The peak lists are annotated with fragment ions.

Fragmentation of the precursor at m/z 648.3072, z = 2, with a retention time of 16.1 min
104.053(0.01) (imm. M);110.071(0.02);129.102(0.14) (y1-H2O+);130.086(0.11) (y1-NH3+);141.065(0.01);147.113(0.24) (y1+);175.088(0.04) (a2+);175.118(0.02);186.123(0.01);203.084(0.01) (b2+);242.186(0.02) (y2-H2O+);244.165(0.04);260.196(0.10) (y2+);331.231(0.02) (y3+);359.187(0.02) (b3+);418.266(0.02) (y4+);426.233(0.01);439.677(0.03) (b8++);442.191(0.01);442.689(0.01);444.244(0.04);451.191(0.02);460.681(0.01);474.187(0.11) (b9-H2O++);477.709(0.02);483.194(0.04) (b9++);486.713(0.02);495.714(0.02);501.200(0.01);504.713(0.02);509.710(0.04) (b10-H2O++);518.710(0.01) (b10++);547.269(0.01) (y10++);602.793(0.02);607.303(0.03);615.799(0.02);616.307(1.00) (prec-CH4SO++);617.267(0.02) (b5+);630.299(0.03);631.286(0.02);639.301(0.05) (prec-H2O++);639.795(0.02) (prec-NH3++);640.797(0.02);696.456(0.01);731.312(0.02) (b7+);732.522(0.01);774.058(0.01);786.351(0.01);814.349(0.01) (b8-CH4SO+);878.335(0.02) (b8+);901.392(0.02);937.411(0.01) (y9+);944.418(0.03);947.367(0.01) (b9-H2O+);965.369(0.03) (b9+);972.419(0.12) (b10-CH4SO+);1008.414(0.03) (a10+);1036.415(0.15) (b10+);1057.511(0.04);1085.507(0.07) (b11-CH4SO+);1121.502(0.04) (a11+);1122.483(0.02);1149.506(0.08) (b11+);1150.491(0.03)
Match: AMREEGGM[+15.9949]SAIK
Confidence: high, 99%
Other possibilities: n/a
Theoretical neutral mass: 1294.6010 Da
Error: -0.9 ppm
Intensity explained: 81%
Backbone bonds with an ion: 8 of 11
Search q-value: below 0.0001
Precursor neutral mass: 1294.600 Da
Residues whose order the peaks leave open: A1-M2

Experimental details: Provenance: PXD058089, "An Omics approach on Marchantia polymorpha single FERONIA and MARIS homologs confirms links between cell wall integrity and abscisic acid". Biological source: Marchantia polymorpha. Recorded for this sample: run type: fraction series; material: thallus with rhizoids; pooled conditions: Tak-1, Tak-2, Mpfer-1, Mpmri-1; extract: strong cation exchange fractionation; fraction: SCX fraction 8. Proteins were subjected to digestion with trypsin. Measured on Q Exactive Plus (HCD).